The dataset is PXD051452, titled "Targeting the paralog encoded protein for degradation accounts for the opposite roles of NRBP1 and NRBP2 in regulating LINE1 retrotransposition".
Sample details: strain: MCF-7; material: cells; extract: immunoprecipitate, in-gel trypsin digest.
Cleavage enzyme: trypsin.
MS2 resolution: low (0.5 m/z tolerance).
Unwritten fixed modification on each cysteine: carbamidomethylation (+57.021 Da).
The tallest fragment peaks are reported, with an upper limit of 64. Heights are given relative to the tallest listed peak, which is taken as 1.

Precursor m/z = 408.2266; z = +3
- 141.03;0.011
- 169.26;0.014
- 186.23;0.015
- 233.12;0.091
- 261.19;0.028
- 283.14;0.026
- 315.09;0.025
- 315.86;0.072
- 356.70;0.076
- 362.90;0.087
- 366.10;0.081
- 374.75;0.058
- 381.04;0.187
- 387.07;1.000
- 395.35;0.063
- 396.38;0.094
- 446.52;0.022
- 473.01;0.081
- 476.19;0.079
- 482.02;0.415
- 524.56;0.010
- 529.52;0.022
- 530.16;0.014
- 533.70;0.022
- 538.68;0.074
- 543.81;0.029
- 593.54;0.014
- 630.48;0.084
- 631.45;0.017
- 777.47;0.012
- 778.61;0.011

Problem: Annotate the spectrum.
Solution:
ion	m/z
y8^2	482.02
y5	630.48
y8-18^2	473.01
y9^2	538.68
b2	261.19
y4	533.70
y9-18^2	529.52
y5+i	631.45
b5	593.54

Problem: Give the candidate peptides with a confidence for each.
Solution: M[Oxidation]IGKFPSWLK (confident)